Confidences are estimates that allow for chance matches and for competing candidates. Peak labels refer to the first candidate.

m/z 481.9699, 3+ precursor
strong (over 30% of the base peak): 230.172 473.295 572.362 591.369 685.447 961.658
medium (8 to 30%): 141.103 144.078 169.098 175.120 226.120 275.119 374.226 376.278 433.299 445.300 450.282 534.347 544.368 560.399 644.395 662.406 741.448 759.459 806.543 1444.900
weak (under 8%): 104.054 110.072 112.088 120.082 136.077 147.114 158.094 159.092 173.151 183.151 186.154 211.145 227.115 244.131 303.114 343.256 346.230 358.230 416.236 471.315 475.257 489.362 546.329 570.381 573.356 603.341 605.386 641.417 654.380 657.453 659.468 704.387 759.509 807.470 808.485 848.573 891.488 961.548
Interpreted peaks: y1 (376.28), y2 (433.30), y3 (534.35), y4 (591.37), y5 (662.41), y6 (759.46), b2 (374.23), b3 (473.30), b4 (572.36), b5 (685.45), y4-H2O (573.36), y5-H2O (644.40), y6-H2O (741.45), a2 (346.23), a3 (445.30), a4 (544.37), a5 (657.45), internal PA-CO (141.10), internal PA (169.10), internal LP-CO (183.15), internal LP (211.15), internal PAG (226.12), intact tag (230.17)
First choice: [TMT6plex]-GSVVLPAGTGK[TMT6plex]
ID confidence: near certain
Modifications: a TMT 6/10/11-plex tag on the N-terminus and a TMT 6/10/11-plex tag on K11
Precursor mass error: +1.1 ppm
Backbone bonds with an ion: 9 of 10
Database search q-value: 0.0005
Organism: Cupriavidus necator
Order not shown by the fragments: G1-S2

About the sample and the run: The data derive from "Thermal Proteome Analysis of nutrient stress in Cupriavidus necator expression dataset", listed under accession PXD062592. In terms of species, the sample is from Cupriavidus necator H16. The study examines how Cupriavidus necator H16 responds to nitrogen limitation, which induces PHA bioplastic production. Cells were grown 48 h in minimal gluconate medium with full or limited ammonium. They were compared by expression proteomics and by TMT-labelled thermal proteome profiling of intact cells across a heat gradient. Experimental condition: strain: H16; material: cells. Enzymatic digestion was performed using trypsin. Data were collected on Q Exactive. These are deconvoluted peaks, so an ion of higher charge, the precursor included, can appear at its 1+ m/z.